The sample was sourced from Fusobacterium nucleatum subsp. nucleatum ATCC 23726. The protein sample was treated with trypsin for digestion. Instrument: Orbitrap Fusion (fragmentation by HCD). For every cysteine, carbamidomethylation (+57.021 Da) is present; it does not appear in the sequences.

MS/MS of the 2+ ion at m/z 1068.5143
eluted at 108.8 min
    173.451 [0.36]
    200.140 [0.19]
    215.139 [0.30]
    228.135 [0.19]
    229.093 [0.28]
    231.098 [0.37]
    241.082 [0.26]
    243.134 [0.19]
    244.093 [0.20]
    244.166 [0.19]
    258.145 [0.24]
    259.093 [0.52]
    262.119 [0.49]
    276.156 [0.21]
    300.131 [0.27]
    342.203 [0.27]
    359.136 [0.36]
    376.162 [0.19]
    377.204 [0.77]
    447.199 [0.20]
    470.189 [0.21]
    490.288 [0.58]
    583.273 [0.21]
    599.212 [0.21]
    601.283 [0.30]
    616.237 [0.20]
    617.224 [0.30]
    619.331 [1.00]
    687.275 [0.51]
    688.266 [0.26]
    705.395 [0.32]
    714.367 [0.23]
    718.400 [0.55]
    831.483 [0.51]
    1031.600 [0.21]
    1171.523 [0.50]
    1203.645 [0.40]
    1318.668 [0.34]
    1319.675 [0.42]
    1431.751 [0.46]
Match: EEFNNALDGDTVLVEITEK
Match confidence: uncertain
Not ruled out: EEFNNALDGDTVLVELTEK (uncertain)
The I/L forms fit the peaks equally well.
Neutral mass: 2135.014 Da
Ions assigned (first sequence):
276.156,y2
377.204,y3
490.288,y4
619.331,y5
718.400,y6
831.483,y7
1031.600,y9
1203.645,y11
1318.668,y12
1431.751,y13
259.093,b2
258.145,y2-18
241.082,b2-18
616.237,b5-18
617.224,b5-17
687.275,b6-18
231.098,a2
215.139,int(IT)
229.093,int(NN)
243.134,int(EI)
262.119,int(FN)
300.131,int(NNA)
342.203,int(LVE)
376.162,int(FNN)
447.199,int(FNNA)
1319.675,y12 M+1